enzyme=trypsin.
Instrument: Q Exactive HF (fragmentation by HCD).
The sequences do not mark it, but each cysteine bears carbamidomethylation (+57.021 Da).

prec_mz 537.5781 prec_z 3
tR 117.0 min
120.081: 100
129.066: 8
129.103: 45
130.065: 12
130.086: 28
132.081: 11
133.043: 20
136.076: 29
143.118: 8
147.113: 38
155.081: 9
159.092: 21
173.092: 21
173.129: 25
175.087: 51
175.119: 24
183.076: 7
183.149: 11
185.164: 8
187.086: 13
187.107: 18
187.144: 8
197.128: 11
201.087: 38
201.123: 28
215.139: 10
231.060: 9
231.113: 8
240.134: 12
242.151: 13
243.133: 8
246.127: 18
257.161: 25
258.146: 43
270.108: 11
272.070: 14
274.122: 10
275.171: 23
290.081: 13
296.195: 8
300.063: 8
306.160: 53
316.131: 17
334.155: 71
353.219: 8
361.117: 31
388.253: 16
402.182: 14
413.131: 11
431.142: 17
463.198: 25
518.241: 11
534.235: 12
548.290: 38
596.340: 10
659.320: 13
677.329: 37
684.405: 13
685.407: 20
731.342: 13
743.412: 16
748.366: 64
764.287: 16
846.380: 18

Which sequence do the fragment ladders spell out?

The precursor is at m/z 537.5781, its charge is 3+, and its neutral mass is 1609.712 Da.

y ladder, read from the C-terminal end, beginning with water plus a proton (19.018):
y1 147.113: +128.095 = K
y2 275.171: +128.058 = Q
y3 388.253: +113.082 = L/I
y4 548.290: +160.037 = C(+57.02)
y5 677.329: +129.039 = E
y6 748.366: +71.037 = A
The gap from the last y ion to the whole peptide (MH+) is 862.35, which corresponds to a gap (residues unknown)

b-ion series, N-terminus onward, starting at 1.007 (a proton):
b2 334.155: +333.148 = a gap that fits F + W (order open)
b3 463.198: +129.043 = E
b4 534.235: +71.037 = A
b6 764.287: +230.052 = perhaps D + D

The complement of y 748.366 lies 99.07 from b 764.287: V

So far the sequence reads <gap 333.148>EA<gap 230.052>VAECLQK, with masses in place of the unread parts. L stands for leucine or isoleucine, which have the same mass.

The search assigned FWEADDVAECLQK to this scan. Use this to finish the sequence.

333.148: FW, 333.148 by calculation
230.052: DD, 230.054 by calculation
Whole peptide: calculated 1609.708 Da, measured 1609.712.

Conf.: 99%
Explained peaks: 120.08 (immonium F), 129.10 (y1-H2O), 130.09 (y1-NH3), 133.04 (immonium C(cam)), 147.11 (y1), 159.09 (immonium W), 173.09 (int. EA-CO), 183.08 (int. EA-H2O), 201.09 (int. EA), 231.06 (int. DD), 242.15 (int. LQ), 246.13 (int. CL-CO), 257.16 (y2-H2O), 258.15 (y2-NH3), 272.07 (int. EC-H2O), 274.12 (int. CL), 275.17 (y2), 290.08 (int. EC), 306.16 (a2), 316.13 (int. WE), 334.16 (b2), 361.12 (int. AEC), 388.25 (y3), 402.18 (int. CLQ), 431.14 (int. EADD), 463.20 (b3), 534.24 (b4), 548.29 (y4), 659.32 (y5-H2O), 677.33 (y5), 731.34 (y6-NH3), 748.37 (y6), 764.29 (b6)